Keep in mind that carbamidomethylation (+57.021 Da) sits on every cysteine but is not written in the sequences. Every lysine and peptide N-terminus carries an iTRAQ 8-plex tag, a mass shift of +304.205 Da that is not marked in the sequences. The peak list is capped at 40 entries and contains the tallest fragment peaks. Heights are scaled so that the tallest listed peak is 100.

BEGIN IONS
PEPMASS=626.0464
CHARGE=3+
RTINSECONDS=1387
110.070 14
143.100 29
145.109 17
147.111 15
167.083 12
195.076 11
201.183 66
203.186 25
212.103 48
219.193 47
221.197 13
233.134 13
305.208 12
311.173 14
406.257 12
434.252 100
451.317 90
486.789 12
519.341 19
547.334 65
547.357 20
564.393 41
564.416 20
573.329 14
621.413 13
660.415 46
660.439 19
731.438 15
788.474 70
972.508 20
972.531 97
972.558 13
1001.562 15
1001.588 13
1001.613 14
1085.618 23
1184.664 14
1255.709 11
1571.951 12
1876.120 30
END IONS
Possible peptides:
  ERPIGDLVAGLK [95%]
Mods: only the fixed ones | Formula: C70[13C]14H146N22[15N]2O23 | Share of listed intensity explained: 41% | Bond coverage: 7 of 11 | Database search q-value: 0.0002 | Measured neutral mass: 1875.117 Da
Annotation:
* 305.208 = cleaved tag
* 406.257 = a1
* 434.252 = b1
* 451.317 = y1
* 564.393 = y2
* 573.329 = b2-NH3
* 621.413 = y3
* 972.531 = b6
* 1001.613 = y7-H2O
* 1085.618 = b7
* 1184.664 = b8
* 1255.709 = b9
* 1876.120 = prec

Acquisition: Sampled organism(s): Arachis hypogaea. Experimental condition: run type: fraction series; material: shell; extract: high-pH reversed-phase peptide fraction; itraq channels: mixed treatment conditions. Digestion was done with trypsin. Mass spectrometer used: TripleTOF 5600.